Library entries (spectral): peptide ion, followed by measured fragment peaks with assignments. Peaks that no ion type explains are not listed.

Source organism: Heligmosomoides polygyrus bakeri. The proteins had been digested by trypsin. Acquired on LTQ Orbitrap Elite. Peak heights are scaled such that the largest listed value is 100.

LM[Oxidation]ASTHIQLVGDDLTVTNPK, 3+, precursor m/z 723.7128
101.070: 3% Imm-Q;
110.071: 4% Imm-H;
129.101: 4% y1-18;
147.112: 4% y1;
191.084: 2% internal M[Oxidation]A-28;
197.128: 8% b2-64;
201.123: 4% internal TV;
219.079: 2% internal M[Oxidation]A;
239.114: 3% internal TH;
242.150: 14% internal IQ;
261.127: 30% b2;
326.146: 2% internal STH;
329.155: 9% b6(2+);
332.164: 7% b3;
341.184: 6% y3-17;
358.209: 14% y3;
385.697: 6% b7(2+);
387.152: 6% internal VGDD;
397.183: 9% internal ASTH;
435.729: 13% y8-17(2+);
442.230: 4% y4-17;
449.726: 100% b8(2+);
459.257: 25% y4;
497.758: 3% b9-17(2+);
506.269: 53% b9(2+);
555.805: 9% b10(2+);
558.326: 19% y5;
579.806: 3% y11(2+);
641.824: 4% b12(2+);
657.303: 12% b6;
659.374: 43% y6;
699.341: 12% b13(2+);
702.381: 12% precursor-64(3+);
706.393: 4% b7-64;
717.709: 4% precursor-18(3+);
770.387: 11% b7;
772.461: 13% y7;
797.396: 4% b15-18(2+);
825.447: 5% y15(2+);
834.449: 3% b8-64;
887.485: 13% y8;
898.445: 25% b8;
919.489: 7% y17(2+);
946.002: 8% y18-18(2+);
955.005: 56% y18(2+);
983.532: 3% a9;
996.523: 7% y19-64(2+);
1002.510: 14% y9;
1011.530: 25% b9;
1028.523: 25% y19(2+);
1041.521: 4% y10-18;
1059.531: 84% y10;
1110.597: 7% b10;
1158.600: 26% y11;
1271.687: 12% y12;
1382.722: 3% y13-17;
1397.677: 4% b13;
1399.736: 9% y13;
1512.815: 2% y14
Probability: 99%

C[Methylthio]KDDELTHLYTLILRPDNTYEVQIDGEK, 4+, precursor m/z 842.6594
110.071: 6% Imm-H;
122.007: 2% a1;
129.101: 25% y1-18;
136.075: 7% Imm-Y;
147.112: 4% y1;
261.072: 9% b2-17;
278.099: 11% b2;
333.177: 12% y3;
357.177: 1% internal EVQ;
393.126: 4% b3;
448.205: 5% y4;
473.187: 1% internal DDEL;
485.691: 5% b8-18(2+);
494.697: 27% b8(2+);
508.154: 2% b4;
551.240: 21% b9(2+);
561.289: 4% y5;
632.771: 10% b10(2+);
637.198: 1% b5;
672.321: 1% y6-17;
674.289: 5% b11-18(2+);
683.295: 8% b11(2+);
689.348: 6% y6;
691.678: 4% b17(3+);
739.837: 5% b12(2+);
763.373: 6% b19(3+);
788.416: 6% y7;
796.380: 4% b13(2+);
817.734: 2% b20(3+);
851.323: 4% b7;
860.740: 8% b21(3+);
873.453: 5% y22(3+);
888.942: 10% y15(2+);
911.147: 5% y23(3+);
917.458: 6% y8;
945.484: 15% y16(2+);
954.162: 7% y24(3+);
988.383: 5% b8;
992.504: 14% y25(3+);
1002.026: 14% y17(2+);
1030.846: 100% y26(3+);
1052.550: 31% y18(2+);
1073.543: 3% y27(3+);
1080.523: 2% y9;
1134.080: 42% y19(2+);
1144.555: 6% b19(2+);
1190.623: 14% y20(2+);
1226.087: 3% b20(2+);
1259.155: 3% y21(2+);
1290.610: 7% b21(2+);
1295.617: 2% y11;
1340.144: 4% b22(2+)
Probability: 99%